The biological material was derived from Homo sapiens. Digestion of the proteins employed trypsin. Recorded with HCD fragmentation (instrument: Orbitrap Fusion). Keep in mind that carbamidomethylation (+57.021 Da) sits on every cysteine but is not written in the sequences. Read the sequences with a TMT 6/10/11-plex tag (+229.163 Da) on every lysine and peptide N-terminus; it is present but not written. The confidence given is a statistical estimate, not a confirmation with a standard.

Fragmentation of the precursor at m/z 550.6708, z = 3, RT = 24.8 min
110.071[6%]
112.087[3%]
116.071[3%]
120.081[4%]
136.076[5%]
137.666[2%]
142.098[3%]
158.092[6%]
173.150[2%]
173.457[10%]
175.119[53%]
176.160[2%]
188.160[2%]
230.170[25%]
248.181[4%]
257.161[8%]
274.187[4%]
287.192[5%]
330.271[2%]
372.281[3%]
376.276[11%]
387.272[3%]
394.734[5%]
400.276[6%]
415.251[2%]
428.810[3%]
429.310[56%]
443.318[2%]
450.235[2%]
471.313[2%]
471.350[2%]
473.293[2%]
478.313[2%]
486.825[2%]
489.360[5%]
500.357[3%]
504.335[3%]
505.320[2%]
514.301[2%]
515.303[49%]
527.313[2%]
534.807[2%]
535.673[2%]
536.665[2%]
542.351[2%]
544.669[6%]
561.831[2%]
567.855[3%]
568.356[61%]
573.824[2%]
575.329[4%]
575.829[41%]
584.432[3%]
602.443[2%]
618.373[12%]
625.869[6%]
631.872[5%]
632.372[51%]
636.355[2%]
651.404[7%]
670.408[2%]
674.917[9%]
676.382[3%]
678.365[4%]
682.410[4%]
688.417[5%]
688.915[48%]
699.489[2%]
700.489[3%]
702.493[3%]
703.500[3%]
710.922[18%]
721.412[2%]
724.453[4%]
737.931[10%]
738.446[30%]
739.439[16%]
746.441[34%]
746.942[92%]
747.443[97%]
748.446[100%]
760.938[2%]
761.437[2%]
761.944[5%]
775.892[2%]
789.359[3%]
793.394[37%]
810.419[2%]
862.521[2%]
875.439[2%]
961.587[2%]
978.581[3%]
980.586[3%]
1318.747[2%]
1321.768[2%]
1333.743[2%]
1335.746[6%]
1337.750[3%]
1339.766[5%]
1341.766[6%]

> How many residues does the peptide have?
Peptide length = 10 residues.

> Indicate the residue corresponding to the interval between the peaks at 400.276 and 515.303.
The observed gap, 115.027, agrees with the residue mass of aspartate (D), 115.027.

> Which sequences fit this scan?
GIDYDKLIVR
Reliability: 0.99

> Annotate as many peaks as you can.
imm R-NH3 = 112.09, imm Y = 136.08, y1-NH3+ = 158.09, y1+ = 175.12, intact tag = 230.17, y2-NH3+ = 257.16, y2+ = 274.19, b1+ = 287.19, a2+ = 372.28, y3+ = 387.27, b2+ = 400.28, y5++ = 429.31, int(KL) = 471.35, int(DK) = 473.29, y6-NH3++ = 478.31, y6++ = 486.83, y4+ = 500.36, b3+ = 515.30, prec-H2O+++ = 544.67, y7++ = 568.36, b6++ = 575.83, int(KLI) = 584.43, y8++ = 625.87, b7++ = 632.37, int(YDK) = 636.36, b4+ = 678.37, y9++ = 682.41, b8++ = 688.92, b9++ = 738.45, b5+ = 793.39

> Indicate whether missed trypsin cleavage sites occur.
After K6; 1 in total.

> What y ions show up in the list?
y1, y2, y3, y4, y5, y6, y7, y8 and y9.

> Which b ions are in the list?
b1, b2, b3, b4, b5, b6, b7, b8 and b9.

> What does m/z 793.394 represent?
m/z 793.394 = b5+; the first 5 residues (GIDYD), charge 1+.